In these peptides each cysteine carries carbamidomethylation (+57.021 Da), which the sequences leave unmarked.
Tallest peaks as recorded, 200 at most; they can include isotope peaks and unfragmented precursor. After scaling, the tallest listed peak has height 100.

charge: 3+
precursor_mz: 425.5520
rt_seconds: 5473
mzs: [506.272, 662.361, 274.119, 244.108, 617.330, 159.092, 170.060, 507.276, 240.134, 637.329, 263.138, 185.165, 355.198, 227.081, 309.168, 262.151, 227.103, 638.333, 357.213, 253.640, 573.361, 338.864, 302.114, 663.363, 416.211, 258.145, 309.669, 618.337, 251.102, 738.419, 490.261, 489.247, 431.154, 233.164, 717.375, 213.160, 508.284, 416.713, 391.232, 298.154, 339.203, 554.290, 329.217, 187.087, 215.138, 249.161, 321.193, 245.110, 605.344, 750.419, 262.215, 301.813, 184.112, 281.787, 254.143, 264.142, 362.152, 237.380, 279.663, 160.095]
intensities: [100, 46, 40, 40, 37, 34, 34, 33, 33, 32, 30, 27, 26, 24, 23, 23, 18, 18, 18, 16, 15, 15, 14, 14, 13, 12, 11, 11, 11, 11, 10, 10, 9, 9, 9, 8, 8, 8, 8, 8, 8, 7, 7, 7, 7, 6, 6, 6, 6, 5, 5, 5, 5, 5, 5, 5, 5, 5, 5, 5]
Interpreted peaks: {"263.138": "y2 +PF", "391.232": "y3 +K", "617.330": "y5 +PE", "309.168": "y5++", "302.114": "b2 +DW", "431.154": "b3 +E", "274.119": "a2", "339.203": "int. EKV-H2O", "355.198": "int. PEK", "357.213": "int. EKV", "159.092": "Imm-W", "160.095": "Imm-W M+1", "264.142": "y2 M+1", "309.669": "y5++ M+1", "618.337": "y5 M+1"}
First choice: DWEKVPEKPF
ID confidence: 99%
Other candidates: none
Chemical formula: C61H87N13O17; Theoretical neutral mass: 1273.6343 Da; Bonds covered: 5 of 9; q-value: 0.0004; Precursor neutral mass: 1273.634 Da; Stretches of unproven order: D1-W2, K4-V5, P6-E7, P9-F10

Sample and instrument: The analysed material came from Aquifex aeolicus. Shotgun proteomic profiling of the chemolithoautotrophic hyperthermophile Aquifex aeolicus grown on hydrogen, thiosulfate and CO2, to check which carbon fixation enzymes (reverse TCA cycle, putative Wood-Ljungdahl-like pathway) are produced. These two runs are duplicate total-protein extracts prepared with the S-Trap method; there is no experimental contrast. Experimental condition: strain: VF5; material: cells; medium: SME mineral medium with H2/CO2 and thiosulfate; time: late exponential phase; extract: soluble fraction. The sample was digested using trypsin. MS2 spectra: HCD, acquired on Q Exactive.